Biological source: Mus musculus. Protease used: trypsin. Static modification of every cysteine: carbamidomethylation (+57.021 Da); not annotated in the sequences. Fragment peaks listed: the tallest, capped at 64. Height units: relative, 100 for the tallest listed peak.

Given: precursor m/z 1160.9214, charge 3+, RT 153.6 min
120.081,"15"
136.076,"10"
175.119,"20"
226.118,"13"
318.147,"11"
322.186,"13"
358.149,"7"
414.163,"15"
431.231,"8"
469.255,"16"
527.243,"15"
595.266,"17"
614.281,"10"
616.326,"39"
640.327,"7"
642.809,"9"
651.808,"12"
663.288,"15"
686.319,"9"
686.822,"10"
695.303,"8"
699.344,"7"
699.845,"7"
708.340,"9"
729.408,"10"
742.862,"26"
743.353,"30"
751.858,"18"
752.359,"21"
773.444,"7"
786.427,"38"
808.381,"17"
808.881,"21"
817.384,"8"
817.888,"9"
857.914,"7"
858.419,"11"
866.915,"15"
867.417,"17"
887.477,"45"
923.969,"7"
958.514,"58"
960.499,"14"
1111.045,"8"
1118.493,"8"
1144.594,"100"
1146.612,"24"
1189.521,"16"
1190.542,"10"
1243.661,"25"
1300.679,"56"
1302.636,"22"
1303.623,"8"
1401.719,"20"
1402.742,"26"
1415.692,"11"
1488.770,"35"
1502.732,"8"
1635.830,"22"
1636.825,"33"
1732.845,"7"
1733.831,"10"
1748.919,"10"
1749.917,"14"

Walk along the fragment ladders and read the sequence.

The precursor ion (m/z 1160.9214, charge 3+) has a neutral mass of 3479.742 Da.

y series read C-terminus first; origin at water plus a proton (19.018):
y1 175.119: +156.101 = R
y2 322.186: +147.067 = F
y3 469.255: +147.069 = F
y4 616.326: +147.071 = F
y5 729.408: +113.082 = L/I
y6 786.427: +57.019 = G
y7 887.477: +101.050 = T
y8 958.514: +71.037 = A
y9 1144.594: +186.080 = W
y10 1243.661: +99.067 = V
y11 1300.679: +57.018 = G
y12 1401.719: +101.040 = T
y13 1488.770: +87.051 = S
y14 1635.830: +147.060 = F
y15 1748.919: +113.089 = L/I
The gap from the last y ion to the whole peptide (MH+) is 1731.83, which corresponds to a stretch that the mass alone does not identify

Series: b; read from: N-terminus; start: a proton (1.007):
b 358.149: +357.142 = a stretch that the mass alone does not identify
b 663.288: +305.139 = a stretch that the mass alone does not identify
b 1118.493: +455.205 = a stretch that the mass alone does not identify
b 1189.521: +71.028 = A
b 1415.692: +226.171 = maybe L/I + L/I
b 1502.732: +87.040 = S
b 1732.845: +230.113 = a gap that may be M + V (this step gives no order)

What the steps support is [357.142][305.139][455.205]A[226.171]S[230.113]LFSTGVWATGLFFFR; they leave the rest open. Mass does not tell L from I, so L stands for either.

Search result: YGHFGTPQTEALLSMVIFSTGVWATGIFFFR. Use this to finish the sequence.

YGH weighs 357.144, for the gap of 357.142.
FGT weighs 305.138, for the gap of 305.139.
PQTE weighs 455.202, for the gap of 455.205.
LL weighs 226.168, for the gap of 226.171.
MV weighs 230.109, for the gap of 230.113.
The whole peptide comes to 3479.738 Da, against 3479.742 measured.

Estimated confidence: 0.99
Ion assignments: 1144.594 -> y9 | 958.514 -> y8 | 1300.679 -> y11 | 887.477 -> y7 | 616.326 -> y4 | 786.427 -> y6 | 1488.770 -> y13 | 1636.825 -> y14 iso1 | 743.353 -> b14-NH3^2 | 742.862 -> b14-H2O^2 | 1243.661 -> y10 | 1146.612 -> y20^2 | 1635.830 -> y14 | 752.359 -> b14^2 iso1 | 808.881 -> b15-NH3^2 | 175.119 -> y1 | 1401.719 -> y12 | 751.858 -> b14^2 | 867.417 -> b16^2 iso1 | 808.381 -> b15-H2O^2 | 595.266 -> b11^2 | 469.255 -> y3 | 1189.521 -> b11 | 527.243 -> internal PQTEA | 120.081 -> imm F | 663.288 -> b6 | 866.915 -> b16^2 | 1749.917 -> y15 iso1 | 322.186 -> y2 | 226.118 -> internal PQ | 651.808 -> b12^2 | 318.147 -> internal SMV | 1415.692 -> b13 | 858.419 -> b16-NH3^2 | 729.408 -> y5 | 1748.919 -> y15 | 136.076 -> imm Y | 642.809 -> b12-H2O^2 | 817.888 -> b15^2 iso1 | 708.340 -> b13^2 | 1502.732 -> b14 | 1118.493 -> b10 | 1111.045 -> b21-NH3^2 | 817.384 -> b15^2 | 431.231 -> internal LSMV | 857.914 -> b16-H2O^2 | 1732.845 -> b16 | 640.327 -> internal PQTEAL | 699.845 -> b13-NH3^2 | 358.149 -> b3 | 699.344 -> b13-H2O^2